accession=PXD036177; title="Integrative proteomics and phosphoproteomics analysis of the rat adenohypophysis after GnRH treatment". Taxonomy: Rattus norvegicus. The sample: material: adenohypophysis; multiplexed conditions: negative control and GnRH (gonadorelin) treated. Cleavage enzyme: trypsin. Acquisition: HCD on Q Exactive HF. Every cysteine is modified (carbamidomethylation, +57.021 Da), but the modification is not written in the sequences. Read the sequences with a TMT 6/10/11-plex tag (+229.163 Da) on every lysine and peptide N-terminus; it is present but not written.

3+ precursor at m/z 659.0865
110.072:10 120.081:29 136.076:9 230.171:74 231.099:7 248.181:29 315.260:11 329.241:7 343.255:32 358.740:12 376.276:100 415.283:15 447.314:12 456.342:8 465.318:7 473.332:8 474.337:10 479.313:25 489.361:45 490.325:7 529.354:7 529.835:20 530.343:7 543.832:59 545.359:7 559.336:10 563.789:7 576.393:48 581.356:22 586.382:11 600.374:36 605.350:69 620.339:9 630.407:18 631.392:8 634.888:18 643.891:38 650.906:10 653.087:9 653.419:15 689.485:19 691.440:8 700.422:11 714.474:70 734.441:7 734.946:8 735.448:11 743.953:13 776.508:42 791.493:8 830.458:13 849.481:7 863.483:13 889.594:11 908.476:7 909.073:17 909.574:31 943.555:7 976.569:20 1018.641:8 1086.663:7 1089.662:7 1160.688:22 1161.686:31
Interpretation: KELQELSLSIK (0.99)
Mods: only the fixed ones
Monoisotopic mass: 1974.2334 Da
Matched intensity: 48%
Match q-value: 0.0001
Residues whose order the peaks leave open: K1-E2
Matched peaks: y1 = 376.28 | whole tag = 230.17 | b5++ = 543.83 | y3 = 576.39 | y2 = 489.36 | y5 = 776.51 | b7++ = 643.89 | b6++ = 600.37 | b4++ = 479.31 | y4 = 689.49 | b7-H2O++ = 634.89 | b3++ = 415.28 | precursor-NH3+++ = 653.42 | b9++ = 743.95 | b2++ = 358.74 | b9-H2O++ isotope = 735.45 | y6 = 889.59 | precursor-H2O+++ = 653.09 | b10-H2O++ = 791.49 | y7 = 1018.64 | b9-H2O++ = 734.95 | b5 = 1086.66
Probably co-isolated: LFDPQLK [z=2] - b2 = 490.33 | b3 = 605.35 | y4 = 714.47 | b5 = 830.46 | y6 = 976.57